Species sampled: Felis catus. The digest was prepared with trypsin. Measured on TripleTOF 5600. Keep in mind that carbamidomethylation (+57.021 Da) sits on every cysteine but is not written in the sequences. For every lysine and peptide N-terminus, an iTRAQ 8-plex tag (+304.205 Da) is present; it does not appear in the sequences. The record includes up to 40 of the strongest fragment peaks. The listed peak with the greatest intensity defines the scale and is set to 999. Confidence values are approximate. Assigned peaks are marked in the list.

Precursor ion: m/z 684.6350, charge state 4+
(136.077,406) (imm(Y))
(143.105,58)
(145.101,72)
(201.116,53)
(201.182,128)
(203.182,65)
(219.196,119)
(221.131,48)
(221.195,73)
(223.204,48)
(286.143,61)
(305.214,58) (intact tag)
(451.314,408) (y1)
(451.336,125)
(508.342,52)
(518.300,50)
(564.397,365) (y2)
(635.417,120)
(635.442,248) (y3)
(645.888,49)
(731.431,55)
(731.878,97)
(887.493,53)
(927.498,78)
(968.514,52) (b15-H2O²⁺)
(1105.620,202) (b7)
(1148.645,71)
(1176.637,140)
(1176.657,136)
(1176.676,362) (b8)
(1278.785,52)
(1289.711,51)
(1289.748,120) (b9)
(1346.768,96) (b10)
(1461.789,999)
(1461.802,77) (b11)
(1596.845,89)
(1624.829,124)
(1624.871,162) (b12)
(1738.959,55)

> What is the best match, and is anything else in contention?
- SRPLEFAAIGDYLDTFALK	0.99